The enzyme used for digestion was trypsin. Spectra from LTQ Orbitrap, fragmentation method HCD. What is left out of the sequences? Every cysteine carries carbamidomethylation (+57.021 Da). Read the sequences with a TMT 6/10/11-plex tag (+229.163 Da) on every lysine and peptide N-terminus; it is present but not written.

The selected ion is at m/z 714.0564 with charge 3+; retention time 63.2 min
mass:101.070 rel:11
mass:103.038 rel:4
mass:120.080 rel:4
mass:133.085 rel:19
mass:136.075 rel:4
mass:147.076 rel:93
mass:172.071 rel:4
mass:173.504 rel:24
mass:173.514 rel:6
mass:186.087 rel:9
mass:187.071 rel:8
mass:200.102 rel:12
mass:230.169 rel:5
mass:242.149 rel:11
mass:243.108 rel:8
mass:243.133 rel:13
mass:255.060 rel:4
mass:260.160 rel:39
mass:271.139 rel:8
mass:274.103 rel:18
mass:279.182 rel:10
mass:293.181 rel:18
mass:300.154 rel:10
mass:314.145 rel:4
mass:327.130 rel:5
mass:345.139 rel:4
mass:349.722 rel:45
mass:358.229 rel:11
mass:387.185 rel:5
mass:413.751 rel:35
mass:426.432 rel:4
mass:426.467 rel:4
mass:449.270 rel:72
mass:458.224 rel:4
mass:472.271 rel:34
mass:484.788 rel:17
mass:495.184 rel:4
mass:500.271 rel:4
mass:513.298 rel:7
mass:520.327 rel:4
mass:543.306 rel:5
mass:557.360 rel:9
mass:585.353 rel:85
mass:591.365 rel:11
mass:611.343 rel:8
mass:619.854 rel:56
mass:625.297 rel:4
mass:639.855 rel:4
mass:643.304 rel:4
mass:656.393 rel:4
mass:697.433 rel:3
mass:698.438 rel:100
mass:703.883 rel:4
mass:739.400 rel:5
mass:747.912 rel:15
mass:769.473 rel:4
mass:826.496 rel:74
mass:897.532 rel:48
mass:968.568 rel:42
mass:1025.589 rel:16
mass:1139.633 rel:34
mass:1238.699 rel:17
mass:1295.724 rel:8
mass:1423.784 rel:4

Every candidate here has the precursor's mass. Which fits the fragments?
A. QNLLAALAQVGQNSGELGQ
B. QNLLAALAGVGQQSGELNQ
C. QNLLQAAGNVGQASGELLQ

C = QNLLQAAGNVGQASGELLQ.

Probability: 99%
Peak assignments: 101.070 -> imm Q, 147.076 -> y1, 172.071 -> int GN, 186.087 -> int GQ, 187.071 -> int GE, 200.102 -> int QA, 230.169 -> intact tag, 242.149 -> y2-18, 243.108 -> int AGN, 243.133 -> y2-17, 260.160 -> y2, 271.139 -> int QAA, 274.103 -> int SGE, 300.154 -> int GEL, 314.145 -> int AAGN, 345.139 -> int ASGE, 358.229 -> b1, 387.185 -> int SGEL, 472.271 -> b2, 557.360 -> a3, 585.353 -> b3, 698.438 -> b4, 826.496 -> b5, 897.532 -> b6, 968.568 -> b7, 1025.589 -> b8, 1139.633 -> b9, 1238.699 -> b10, 1295.724 -> b11, 1423.784 -> b12